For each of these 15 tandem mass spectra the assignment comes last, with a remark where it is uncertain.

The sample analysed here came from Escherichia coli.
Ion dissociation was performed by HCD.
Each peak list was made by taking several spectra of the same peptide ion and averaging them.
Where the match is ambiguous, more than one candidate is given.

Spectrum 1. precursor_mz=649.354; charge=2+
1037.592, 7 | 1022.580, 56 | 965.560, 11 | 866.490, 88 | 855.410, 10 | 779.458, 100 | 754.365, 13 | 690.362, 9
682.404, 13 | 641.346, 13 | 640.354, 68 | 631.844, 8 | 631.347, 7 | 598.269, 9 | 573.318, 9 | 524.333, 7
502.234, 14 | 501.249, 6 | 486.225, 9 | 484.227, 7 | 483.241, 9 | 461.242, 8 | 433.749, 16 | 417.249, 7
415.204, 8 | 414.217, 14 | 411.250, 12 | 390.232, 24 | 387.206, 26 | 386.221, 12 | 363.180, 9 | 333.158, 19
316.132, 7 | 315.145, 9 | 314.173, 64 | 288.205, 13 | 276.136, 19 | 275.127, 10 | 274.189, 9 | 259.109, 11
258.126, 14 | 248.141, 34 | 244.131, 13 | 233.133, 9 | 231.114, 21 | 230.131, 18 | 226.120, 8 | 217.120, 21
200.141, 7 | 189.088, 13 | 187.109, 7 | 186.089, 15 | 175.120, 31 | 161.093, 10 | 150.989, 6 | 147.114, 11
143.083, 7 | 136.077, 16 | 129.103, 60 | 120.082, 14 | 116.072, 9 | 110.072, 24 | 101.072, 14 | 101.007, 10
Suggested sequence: QFGVSPGTIHVR
Confidence: very high, 99%
Peak labels: 101.072 (a1); 110.072 (immonium H); 120.082 (immonium F); 175.120 (y1); 187.109 (VS internal); 226.120 (GVS-H2O internal); 244.131 (GVS internal); 248.141 (a2); 258.126 (b2-H2O); 259.109 (b2-NH3); 274.189 (y2); 276.136 (b2); 315.145 (b3-H2O); 316.132 (b3-NH3); 333.158 (b3); 390.232 (y7^2); 411.250 (y3); 414.217 (b4-H2O); 415.204 (b4-NH3); 433.749 (y8^2); 501.249 (b5-H2O); 502.234 (b5-NH3); 524.333 (y4); 640.354 (prec-H2O^2); 682.404 (y6); 779.458 (y7); 866.490 (y8); 965.560 (y9); 1022.580 (y10)

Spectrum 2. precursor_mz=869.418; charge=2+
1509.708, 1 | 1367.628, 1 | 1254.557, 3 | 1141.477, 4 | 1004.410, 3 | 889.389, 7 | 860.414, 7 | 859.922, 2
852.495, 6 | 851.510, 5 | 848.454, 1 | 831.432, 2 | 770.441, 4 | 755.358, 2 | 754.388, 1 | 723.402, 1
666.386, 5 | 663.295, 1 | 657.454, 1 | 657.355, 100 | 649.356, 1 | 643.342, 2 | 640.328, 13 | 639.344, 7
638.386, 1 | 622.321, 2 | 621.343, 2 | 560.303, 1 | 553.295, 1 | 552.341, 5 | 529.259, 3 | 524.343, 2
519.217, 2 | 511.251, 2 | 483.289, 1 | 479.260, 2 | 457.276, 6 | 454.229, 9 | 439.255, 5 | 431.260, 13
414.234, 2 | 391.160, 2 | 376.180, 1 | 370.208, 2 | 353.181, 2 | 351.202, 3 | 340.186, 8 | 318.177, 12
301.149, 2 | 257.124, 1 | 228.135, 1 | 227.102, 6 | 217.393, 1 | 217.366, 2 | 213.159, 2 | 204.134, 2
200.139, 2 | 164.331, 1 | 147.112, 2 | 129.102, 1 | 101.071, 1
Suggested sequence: Q[+0.9840]VAAILHDPEASENDK
Confidence: high, 90%
Peak labels: 129.102 (y1-H2O); 147.112 (y1); 353.181 (b4-H2O); 376.180 (y3); 529.259 (b10-H2O^2); 663.295 (y6); 755.358 (y14^2); 831.432 (b8-H2O); 860.414 (prec-H2O^2); 889.389 (y8); 1004.410 (y9); 1141.477 (y10); 1254.557 (y11); 1367.628 (y12); 1509.708 (y14)

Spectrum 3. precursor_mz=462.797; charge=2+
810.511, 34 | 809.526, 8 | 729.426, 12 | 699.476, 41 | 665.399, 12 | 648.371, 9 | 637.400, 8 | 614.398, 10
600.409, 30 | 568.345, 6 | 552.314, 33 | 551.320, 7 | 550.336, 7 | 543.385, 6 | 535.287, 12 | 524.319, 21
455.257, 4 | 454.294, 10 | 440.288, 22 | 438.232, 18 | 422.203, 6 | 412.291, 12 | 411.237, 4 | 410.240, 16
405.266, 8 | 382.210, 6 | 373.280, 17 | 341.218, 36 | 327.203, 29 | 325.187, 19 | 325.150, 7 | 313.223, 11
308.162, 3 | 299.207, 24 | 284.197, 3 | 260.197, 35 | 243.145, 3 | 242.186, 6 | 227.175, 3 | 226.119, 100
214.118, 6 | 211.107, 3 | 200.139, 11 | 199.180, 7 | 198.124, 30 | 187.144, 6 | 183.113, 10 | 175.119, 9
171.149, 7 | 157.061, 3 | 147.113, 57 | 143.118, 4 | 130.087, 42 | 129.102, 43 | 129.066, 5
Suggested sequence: PQVGGIIIK
Confidence: very high, 99%
Peak labels: 129.102 (y1-H2O); 130.087 (y1-NH3); 147.113 (y1); 198.124 (a2); 199.180 (II-CO internal); 214.118 (VGG internal); 226.119 (b2); 227.175 (II internal); 242.186 (y2-H2O); 260.197 (y2); 284.197 (GII internal); 308.162 (b3-NH3); 325.187 (b3); 327.203 (VGGI internal); 341.218 (GGII internal); 373.280 (y3); 382.210 (b4); 422.203 (b5-NH3); 524.319 (a6); 535.287 (b6-NH3); 543.385 (y5); 552.314 (b6); 600.409 (y6); 637.400 (a7); 648.371 (b7-NH3); 665.399 (b7); 699.476 (y7); 810.511 (y8-NH3)

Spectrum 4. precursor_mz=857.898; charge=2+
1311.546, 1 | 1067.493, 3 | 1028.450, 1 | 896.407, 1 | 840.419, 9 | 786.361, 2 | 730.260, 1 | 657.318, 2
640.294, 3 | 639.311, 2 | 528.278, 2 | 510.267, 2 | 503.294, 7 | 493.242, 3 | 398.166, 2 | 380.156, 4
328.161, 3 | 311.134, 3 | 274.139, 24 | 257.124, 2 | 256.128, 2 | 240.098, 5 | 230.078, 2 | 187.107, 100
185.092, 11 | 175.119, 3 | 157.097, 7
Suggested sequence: QQASLEEQNNDALSPA
Confidence: very high, 99%
Peak labels: 157.097 (SP-CO internal); 185.092 (SP internal); 187.107 (y2); 230.078 (ND internal); 240.098 (b2-NH3); 256.128 (y3-H2O); 257.124 (b2); 274.139 (y3); 311.134 (b3-NH3); 328.161 (b3); 398.166 (b4-NH3); 510.267 (b5-H2O); 528.278 (b5); 639.311 (b6-H2O); 640.294 (b6-NH3); 657.318 (b6); 786.361 (b7); 896.407 (b8-H2O); 1311.546 (b12-NH3)

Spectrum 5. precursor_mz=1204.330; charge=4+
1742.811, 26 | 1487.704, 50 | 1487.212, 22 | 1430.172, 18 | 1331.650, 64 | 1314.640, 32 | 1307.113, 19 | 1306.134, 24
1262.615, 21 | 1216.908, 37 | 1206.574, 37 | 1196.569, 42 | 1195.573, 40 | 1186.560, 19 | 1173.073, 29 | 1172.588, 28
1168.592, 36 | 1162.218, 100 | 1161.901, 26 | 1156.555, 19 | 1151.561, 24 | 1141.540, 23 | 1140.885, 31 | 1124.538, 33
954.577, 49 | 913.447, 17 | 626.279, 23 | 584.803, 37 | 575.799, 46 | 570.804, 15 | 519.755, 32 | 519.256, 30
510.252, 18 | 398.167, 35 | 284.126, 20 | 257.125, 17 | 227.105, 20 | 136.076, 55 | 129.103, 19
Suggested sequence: QQQKPEGSATLYPEGNIDFTSLYFQDEM[+15.9949]TM[+15.9949]KSYPVNIIVGSR
Confidence: low, 60%
Close rivals: another sequence or form (low, 40%)
Peak labels: 136.076 (immonium Y); 227.105 (PE internal); 257.125 (b2); 284.126 (PEG internal); 398.167 (PEGN internal); 519.256 (b10-H2O^2); 519.755 (b10-NH3^2); 575.799 (b11-H2O^2); 584.803 (b11^2); 626.279 (PEGNID internal); 954.577 (y9); 1151.561 (b11-NH3); 1161.901 (y30^3); 1162.218 (y30^3 iso1); 1168.592 (b11); 1196.569 (y20-H2O^2); 1314.640 (b12-NH3); 1331.650 (b12); 1487.212 (y25^2); 1487.704 (y25^2 iso1)

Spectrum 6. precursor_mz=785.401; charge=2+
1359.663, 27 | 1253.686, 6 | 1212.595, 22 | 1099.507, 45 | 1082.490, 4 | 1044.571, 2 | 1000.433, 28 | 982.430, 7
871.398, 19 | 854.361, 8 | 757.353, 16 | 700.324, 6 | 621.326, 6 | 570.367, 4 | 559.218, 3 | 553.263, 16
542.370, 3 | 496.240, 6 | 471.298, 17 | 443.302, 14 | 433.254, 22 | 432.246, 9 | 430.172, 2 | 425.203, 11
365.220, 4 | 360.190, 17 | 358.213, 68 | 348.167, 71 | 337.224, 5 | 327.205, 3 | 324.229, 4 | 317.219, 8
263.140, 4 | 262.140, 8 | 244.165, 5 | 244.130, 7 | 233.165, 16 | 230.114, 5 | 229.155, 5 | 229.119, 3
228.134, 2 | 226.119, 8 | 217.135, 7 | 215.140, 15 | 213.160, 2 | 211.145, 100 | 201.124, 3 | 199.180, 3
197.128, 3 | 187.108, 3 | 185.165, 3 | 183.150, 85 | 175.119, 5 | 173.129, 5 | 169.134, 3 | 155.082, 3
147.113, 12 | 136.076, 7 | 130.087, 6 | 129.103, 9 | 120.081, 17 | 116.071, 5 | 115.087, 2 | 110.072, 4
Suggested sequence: PLFIVENGFGAYDK
Confidence: very high, 99%
Peak labels: 120.081 (immonium F); 129.103 (y1-H2O); 130.087 (y1-NH3); 136.076 (immonium Y); 147.113 (y1); 183.150 (a2); 185.165 (IV-CO internal); 201.124 (VE-CO internal); 211.145 (b2); 213.160 (IV internal); 229.119 (VE internal); 244.130 (y2-H2O); 262.140 (y2); 358.213 (b3); 425.203 (y3); 443.302 (a4); 471.298 (b4); 496.240 (y4); 542.370 (a5); 553.263 (y5); 570.367 (b5); 700.324 (y6); 757.353 (y7); 871.398 (y8); 982.430 (y9-H2O); 1000.433 (y9); 1082.490 (y10-NH3); 1099.507 (y10); 1212.595 (y11); 1359.663 (y12)

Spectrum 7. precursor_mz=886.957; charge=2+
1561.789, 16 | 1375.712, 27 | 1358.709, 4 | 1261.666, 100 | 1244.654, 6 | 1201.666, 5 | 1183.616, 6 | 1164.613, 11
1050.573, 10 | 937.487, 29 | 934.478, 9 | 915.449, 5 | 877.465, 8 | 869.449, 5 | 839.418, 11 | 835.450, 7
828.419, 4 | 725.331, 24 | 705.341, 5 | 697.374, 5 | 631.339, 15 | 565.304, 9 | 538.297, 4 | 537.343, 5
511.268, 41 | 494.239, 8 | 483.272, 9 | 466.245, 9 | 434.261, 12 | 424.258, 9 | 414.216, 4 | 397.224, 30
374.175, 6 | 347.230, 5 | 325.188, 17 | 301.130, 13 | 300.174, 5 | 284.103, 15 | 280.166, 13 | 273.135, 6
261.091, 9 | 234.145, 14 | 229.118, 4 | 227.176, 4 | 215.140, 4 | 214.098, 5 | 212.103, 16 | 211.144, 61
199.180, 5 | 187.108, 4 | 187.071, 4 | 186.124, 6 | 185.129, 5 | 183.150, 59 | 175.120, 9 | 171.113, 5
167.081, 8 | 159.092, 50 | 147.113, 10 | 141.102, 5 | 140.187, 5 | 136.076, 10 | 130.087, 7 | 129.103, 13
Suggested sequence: PLWN[+0.9840]PNIVLC[+57.0215]MSLSK
Confidence: very high, 98%
Peak labels: 129.103 (y1-H2O); 130.087 (y1-NH3); 147.113 (y1); 159.092 (immonium W); 183.150 (a2); 211.144 (b2); 212.103 (PN internal); 234.145 (y2); 300.174 (LW internal); 325.188 (PNI internal); 347.230 (y3); 397.224 (b3); 424.258 (PNIV internal); 434.261 (y4); 494.239 (b4-H2O); 537.343 (PNIVL internal); 565.304 (y5); 631.339 (y11^2); 697.374 (PNIVLC[+57.0215] internal); 705.341 (b6-H2O); 725.331 (y6); 937.487 (y8); 1050.573 (y9); 1164.613 (y10); 1261.666 (y11)

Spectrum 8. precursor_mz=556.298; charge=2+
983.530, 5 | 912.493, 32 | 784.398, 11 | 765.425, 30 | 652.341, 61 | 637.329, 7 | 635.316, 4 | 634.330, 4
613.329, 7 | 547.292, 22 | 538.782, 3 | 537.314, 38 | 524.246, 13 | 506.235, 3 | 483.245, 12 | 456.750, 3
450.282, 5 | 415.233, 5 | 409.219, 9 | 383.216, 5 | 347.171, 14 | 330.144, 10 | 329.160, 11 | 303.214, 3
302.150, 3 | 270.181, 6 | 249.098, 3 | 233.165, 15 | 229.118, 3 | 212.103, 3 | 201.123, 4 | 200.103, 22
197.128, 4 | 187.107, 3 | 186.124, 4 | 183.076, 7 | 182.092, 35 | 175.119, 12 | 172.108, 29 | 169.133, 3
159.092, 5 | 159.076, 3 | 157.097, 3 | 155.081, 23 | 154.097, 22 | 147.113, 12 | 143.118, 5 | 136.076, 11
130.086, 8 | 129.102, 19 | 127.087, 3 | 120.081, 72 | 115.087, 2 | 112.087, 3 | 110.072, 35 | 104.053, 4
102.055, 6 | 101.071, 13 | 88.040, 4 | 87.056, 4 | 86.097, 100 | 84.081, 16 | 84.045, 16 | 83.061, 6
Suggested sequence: QAFIDSFRK
Confidence: very high, 99%
Peak labels: 84.045 (immonium Q-NH3); 84.081 (immonium K-NH3); 86.097 (immonium L/I); 88.040 (immonium D); 101.071 (a1); 112.087 (immonium R-NH3); 120.081 (immonium F); 129.102 (y1-H2O); 130.086 (y1-NH3); 147.113 (y1); 172.108 (a2); 182.092 (b2-H2O); 183.076 (b2-NH3); 200.103 (b2); 201.123 (ID-CO internal); 229.118 (ID internal); 303.214 (y2); 329.160 (b3-H2O); 330.144 (b3-NH3); 347.171 (b3); 383.216 (y6^2); 450.282 (y3); 456.750 (y7^2); 483.245 (b8^2); 506.235 (DSFR internal); 537.314 (y4); 547.292 (prec-H2O^2); 634.330 (y5-H2O); 635.316 (y5-NH3); 652.341 (y5); 765.425 (y6); 912.493 (y7); 983.530 (y8)

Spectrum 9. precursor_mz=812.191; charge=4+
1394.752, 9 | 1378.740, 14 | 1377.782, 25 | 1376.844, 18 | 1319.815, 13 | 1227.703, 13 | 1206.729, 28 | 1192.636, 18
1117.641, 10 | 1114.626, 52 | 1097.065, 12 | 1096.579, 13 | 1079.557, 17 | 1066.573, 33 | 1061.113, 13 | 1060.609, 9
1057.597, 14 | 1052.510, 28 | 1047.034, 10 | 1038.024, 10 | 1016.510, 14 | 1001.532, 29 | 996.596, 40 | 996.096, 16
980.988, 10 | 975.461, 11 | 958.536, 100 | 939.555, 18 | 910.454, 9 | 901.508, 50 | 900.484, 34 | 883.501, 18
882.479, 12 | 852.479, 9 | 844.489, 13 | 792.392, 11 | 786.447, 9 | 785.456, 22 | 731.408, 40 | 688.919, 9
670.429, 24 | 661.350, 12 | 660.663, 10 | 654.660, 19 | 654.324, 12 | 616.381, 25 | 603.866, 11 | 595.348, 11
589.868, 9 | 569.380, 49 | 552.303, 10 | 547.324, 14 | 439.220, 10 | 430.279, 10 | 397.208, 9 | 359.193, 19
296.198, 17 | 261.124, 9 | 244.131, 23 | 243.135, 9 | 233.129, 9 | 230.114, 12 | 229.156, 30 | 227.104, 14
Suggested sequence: Q[-17.0265]VDLIIHGGYLGQKPTTVIDLTDDTPVVVR
Confidence: high, 90%
Peak labels: 296.198 (PVV internal); 439.220 (b4); 552.303 (b5); 569.380 (y5); 670.429 (y6); 785.456 (y7); 786.447 (y7 iso1); 852.479 (b16^2); 882.479 (y8-H2O); 900.484 (y8); 1001.532 (y9); 1057.597 (b20-H2O^2); 1066.573 (b20^2); 1079.557 (b10); 1114.626 (y10); 1192.636 (b11); 1378.740 (b26-H2O^2)

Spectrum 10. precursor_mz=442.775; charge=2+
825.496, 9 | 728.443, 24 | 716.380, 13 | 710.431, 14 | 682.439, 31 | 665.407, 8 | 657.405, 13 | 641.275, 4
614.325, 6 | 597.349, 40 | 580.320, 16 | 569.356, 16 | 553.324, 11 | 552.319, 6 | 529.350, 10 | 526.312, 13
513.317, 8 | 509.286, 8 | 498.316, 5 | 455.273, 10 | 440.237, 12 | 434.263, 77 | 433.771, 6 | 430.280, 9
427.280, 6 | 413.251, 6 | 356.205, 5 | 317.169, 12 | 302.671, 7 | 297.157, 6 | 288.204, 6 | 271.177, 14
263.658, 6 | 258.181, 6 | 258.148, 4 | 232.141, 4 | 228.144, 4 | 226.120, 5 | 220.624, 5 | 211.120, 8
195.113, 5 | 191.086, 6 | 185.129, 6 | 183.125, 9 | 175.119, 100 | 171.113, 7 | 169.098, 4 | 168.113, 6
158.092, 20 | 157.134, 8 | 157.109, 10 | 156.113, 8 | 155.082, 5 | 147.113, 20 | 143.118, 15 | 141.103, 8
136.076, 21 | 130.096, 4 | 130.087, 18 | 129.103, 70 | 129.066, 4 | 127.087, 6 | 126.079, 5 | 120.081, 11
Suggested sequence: RAQVAALR
Confidence: very high, 99%
Peak labels: 143.118 (VA-CO internal); 157.109 (y1-H2O); 157.134 (AL-CO internal); 158.092 (y1-NH3); 171.113 (VA internal); 175.119 (y1); 185.129 (AL internal); 211.120 (b2-NH3); 228.144 (b2); 263.658 (b5^2); 271.177 (y2-NH3); 288.204 (y2); 356.205 (b3); 413.251 (y4-NH3); 427.280 (a4); 430.280 (y4); 433.771 (prec-H2O^2); 434.263 (prec-NH3^2); 455.273 (b4); 498.316 (a5); 509.286 (b5-NH3); 526.312 (b5); 529.350 (y5); 569.356 (a6); 580.320 (b6-NH3); 597.349 (b6); 657.405 (y6); 682.439 (a7); 710.431 (b7); 728.443 (y7)

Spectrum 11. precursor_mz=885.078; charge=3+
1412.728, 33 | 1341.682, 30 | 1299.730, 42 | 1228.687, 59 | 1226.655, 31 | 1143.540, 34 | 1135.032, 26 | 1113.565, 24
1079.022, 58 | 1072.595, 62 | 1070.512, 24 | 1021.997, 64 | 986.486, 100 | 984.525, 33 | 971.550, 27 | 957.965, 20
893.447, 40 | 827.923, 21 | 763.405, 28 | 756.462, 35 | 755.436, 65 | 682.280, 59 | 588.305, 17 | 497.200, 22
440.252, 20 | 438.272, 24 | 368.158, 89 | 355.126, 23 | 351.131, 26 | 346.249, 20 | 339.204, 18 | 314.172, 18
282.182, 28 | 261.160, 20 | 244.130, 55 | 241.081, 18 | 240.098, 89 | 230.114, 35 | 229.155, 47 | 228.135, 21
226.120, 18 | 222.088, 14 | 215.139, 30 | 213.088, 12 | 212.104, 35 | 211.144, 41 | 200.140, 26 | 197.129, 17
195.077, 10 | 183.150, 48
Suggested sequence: Q[-17.0265]QQENAGEMELADLEGFYRDAKK
Confidence: very high, 99%
Peak labels: 200.140 (AK internal); 212.104 (a2); 222.088 (b2-H2O); 240.098 (b2); 314.172 (ELA internal); 346.249 (y3); 351.131 (b3-NH3); 368.158 (b3); 497.200 (b4); 682.280 (b6); 763.405 (y13^2); 827.923 (y14^2); 893.447 (y15^2); 957.965 (y16^2); 984.525 (y8); 986.486 (y17^2); 1021.997 (y18^2); 1070.512 (y19-NH3^2); 1079.022 (y19^2); 1113.565 (y9); 1135.032 (y20-NH3^2); 1143.540 (y20^2); 1226.655 (y10); 1341.682 (y11); 1412.728 (y12)

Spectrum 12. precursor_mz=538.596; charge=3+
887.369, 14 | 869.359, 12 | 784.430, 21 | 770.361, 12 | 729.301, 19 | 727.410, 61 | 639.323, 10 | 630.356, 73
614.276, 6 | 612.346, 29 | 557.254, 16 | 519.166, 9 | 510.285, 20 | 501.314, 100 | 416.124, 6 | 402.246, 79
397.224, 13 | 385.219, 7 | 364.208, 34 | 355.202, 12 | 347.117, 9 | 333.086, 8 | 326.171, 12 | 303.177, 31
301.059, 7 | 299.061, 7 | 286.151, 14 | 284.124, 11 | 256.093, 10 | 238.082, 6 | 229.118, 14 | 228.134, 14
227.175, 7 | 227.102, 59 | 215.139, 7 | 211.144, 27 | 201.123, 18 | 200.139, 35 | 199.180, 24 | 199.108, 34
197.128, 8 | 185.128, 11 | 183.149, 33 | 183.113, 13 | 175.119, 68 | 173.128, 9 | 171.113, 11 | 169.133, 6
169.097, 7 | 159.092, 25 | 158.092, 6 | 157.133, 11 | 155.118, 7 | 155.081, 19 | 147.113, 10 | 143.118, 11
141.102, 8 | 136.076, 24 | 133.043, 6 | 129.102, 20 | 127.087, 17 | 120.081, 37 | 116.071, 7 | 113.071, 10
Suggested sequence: PLWC[+57.0215]GDTGPEVVQR
Confidence: very high, 99%
Peak labels: 127.087 (GP-CO internal); 133.043 (immonium C(cam)); 155.081 (GP internal); 158.092 (y1-NH3); 159.092 (immonium W); 175.119 (y1); 183.149 (a2); 199.108 (PE-CO internal); 200.139 (VQ-CO internal); 201.123 (EV-CO internal); 211.144 (b2); 227.102 (PE internal); 228.134 (VQ internal); 229.118 (EV internal); 284.124 (GPE internal); 286.151 (y2-NH3); 303.177 (y2); 326.171 (PEV internal); 333.086 (C[+57.0215]GD internal); 347.117 (WC[+57.0215] internal); 355.202 (y6-H2O^2); 364.208 (y6^2); 385.219 (y3-NH3); 397.224 (b3); 402.246 (y3); 501.314 (y4); 519.166 (WC[+57.0215]GD internal); 557.254 (b4); 612.346 (y5-H2O); 614.276 (b5); 630.356 (y5); 727.410 (y6); 729.301 (b6); 784.430 (y7); 869.359 (b8-H2O); 887.369 (b8)

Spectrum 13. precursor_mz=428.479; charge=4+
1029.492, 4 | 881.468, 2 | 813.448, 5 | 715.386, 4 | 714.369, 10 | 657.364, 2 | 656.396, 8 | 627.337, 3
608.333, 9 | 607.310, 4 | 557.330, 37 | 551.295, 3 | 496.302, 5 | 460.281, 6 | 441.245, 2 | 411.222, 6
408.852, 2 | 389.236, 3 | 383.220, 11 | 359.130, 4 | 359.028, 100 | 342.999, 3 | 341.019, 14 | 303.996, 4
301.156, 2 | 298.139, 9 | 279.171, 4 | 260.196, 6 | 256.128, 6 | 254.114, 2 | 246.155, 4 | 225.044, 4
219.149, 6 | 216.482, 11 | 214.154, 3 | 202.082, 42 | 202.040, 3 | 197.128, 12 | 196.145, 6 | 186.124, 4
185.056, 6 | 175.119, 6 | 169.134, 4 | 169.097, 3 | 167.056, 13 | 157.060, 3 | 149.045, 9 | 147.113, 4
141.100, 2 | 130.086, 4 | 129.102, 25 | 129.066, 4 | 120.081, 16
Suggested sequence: QIAGKPSSEVSMIHAR
Confidence: high, 90%
Peak labels: 175.119 (y1); 214.154 (a2); 246.155 (y2); 383.220 (y3); 496.302 (y4); 607.310 (y11^2); 627.337 (y5); 714.369 (y6); 813.448 (y7); 881.468 (b9-NH3); 1029.492 (y9)

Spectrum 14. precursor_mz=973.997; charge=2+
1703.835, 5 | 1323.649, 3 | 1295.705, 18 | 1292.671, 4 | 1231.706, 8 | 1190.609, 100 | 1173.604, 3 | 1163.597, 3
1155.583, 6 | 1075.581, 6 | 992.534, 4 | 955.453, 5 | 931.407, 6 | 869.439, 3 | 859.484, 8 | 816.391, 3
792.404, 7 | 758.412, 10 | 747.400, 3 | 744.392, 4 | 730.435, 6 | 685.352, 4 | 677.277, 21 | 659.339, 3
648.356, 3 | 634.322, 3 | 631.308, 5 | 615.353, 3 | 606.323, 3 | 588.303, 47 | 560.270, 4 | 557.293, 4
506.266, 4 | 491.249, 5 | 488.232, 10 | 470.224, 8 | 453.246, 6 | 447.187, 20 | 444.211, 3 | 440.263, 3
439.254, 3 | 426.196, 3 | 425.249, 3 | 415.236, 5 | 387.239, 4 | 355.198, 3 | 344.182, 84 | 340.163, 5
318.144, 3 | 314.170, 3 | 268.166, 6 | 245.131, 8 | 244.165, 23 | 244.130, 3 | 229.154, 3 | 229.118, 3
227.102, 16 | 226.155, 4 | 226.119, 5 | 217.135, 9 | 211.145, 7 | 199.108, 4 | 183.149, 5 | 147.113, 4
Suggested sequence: PLLDSEHYTVSVSFQPK
Confidence: very high, 99%
Peak labels: 147.113 (y1); 183.149 (a2); 211.145 (b2); 226.155 (y2-H2O); 244.165 (y2); 355.198 (y3-NH3); 439.254 (b4); 588.303 (y5-H2O); 606.323 (y5); 792.404 (b7); 955.453 (b8); 992.534 (y9); 1155.583 (b10); 1292.671 (y11); 1323.649 (b12-H2O); 1703.835 (b15)

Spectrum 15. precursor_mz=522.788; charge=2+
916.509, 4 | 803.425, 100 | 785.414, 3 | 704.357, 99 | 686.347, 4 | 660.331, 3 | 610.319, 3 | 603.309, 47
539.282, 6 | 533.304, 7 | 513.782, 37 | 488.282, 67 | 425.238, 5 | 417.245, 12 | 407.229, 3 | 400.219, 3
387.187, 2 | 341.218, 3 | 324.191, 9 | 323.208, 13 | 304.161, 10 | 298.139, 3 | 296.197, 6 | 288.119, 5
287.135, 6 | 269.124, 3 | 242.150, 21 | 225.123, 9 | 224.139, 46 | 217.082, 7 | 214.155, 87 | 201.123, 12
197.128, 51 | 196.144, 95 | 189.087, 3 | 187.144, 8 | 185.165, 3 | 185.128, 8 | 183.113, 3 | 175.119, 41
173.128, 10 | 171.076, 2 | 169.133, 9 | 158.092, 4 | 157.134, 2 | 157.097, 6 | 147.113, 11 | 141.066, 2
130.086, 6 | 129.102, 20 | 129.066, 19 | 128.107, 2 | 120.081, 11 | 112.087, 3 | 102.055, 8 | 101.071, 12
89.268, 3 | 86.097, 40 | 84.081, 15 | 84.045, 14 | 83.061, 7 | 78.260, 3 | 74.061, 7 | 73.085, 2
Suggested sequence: QIVTDALER
Confidence: very high, 99%
Peak labels: 74.061 (immonium T); 84.045 (immonium E-H2O); 86.097 (immonium L/I); 101.071 (a1); 102.055 (immonium E); 112.087 (immonium R-NH3); 157.134 (AL-CO internal); 158.092 (y1-NH3); 173.128 (VT-CO internal); 175.119 (y1); 183.113 (VT-H2O internal); 185.128 (AL internal); 189.087 (TD-CO internal); 201.123 (VT internal); 214.155 (a2); 217.082 (TD internal); 224.139 (b2-H2O); 225.123 (b2-NH3); 242.150 (b2); 287.135 (y2-NH3); 288.119 (TDA internal); 304.161 (y2); 323.208 (b3-H2O); 324.191 (b3-NH3); 341.218 (b3); 387.187 (VTDA internal); 400.219 (y3-NH3); 417.245 (y3); 425.238 (b4-NH3); 488.282 (y4); 513.782 (prec-H2O^2); 539.282 (b5-H2O); 603.309 (y5); 610.319 (b6-H2O); 686.347 (y6-H2O); 704.357 (y6); 785.414 (y7-H2O); 803.425 (y7); 916.509 (y8)